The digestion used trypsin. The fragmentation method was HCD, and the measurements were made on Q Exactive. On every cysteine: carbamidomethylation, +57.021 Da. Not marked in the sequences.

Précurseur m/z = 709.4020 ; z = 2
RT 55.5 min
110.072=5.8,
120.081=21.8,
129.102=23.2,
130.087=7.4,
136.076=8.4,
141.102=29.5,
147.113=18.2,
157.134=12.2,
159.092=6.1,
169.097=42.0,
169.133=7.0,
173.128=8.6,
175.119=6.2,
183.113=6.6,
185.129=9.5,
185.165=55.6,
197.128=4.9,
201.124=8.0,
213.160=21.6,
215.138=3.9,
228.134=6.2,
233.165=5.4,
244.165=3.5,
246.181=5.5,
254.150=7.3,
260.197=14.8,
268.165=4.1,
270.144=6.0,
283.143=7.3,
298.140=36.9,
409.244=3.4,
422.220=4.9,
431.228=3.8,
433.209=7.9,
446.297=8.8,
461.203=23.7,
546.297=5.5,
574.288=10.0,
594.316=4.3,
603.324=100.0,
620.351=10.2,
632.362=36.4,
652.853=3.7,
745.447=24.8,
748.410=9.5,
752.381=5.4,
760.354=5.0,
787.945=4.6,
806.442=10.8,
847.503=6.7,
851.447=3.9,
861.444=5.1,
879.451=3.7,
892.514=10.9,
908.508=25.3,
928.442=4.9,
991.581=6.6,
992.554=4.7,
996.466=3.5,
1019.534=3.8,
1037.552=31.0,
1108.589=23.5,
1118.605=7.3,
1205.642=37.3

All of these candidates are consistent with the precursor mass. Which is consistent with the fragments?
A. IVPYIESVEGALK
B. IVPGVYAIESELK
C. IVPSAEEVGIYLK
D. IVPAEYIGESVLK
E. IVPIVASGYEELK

It's D: IVPAEYIGESVLK.

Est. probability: 99%
Explained peaks: 147.113 y1, 260.197 y2, 446.297 y4, 632.362 y6, 745.447 y7, 908.508 y8, 1037.552 y9, 1108.589 y10, 1205.642 y11, 603.324 y11^2, 652.853 y12^2, 213.160 b2, 129.102 y1-18, 130.087 y1-17, 1019.534 y9-18, 594.316 y11-18^2, 185.165 a2, 141.102 int PA-28, 169.097 int PA, 169.133 int VP-28, 197.128 int VP, 268.165 int VPA, 298.140 int PAE, 461.203 int PAEY, 574.288 int PAEYI, 136.076 immonium Y